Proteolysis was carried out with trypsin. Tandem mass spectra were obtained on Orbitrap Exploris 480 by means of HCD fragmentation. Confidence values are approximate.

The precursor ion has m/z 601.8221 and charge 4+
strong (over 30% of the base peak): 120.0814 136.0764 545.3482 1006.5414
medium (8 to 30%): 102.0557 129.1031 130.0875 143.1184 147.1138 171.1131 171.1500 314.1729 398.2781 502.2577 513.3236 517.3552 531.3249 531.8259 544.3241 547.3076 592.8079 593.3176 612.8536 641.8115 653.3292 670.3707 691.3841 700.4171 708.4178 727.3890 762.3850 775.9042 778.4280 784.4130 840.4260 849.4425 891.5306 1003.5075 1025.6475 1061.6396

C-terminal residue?
K, lysine.

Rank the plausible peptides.
KVAVFYENNDYGIGLKDAFIK - almost certain, 99%

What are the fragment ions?
y(1) 147.1138, y(8) 891.5306, y(10) 1061.6396, y(10) 2+ 531.3249, y(11) 2+ 612.8536, y(12) 2+ 670.3707, y(13) 2+ 727.3890, y(14) 2+ 784.4130, b(4) 398.2781, b(5) 545.3482, b(6) 708.4178, y(1)-H2O 129.1031, y(1)-NH3 130.0875, y(14)-NH3 2+ 775.9042, y(15)-NH3 2+ 840.4260, b(6)-NH3 691.3841, a(5) 517.3552, int VA-CO 143.1184, int VA 171.1131, imm E 102.0557, imm F 120.0814, imm Y 136.0764, y(10) 2+ iso1 531.8259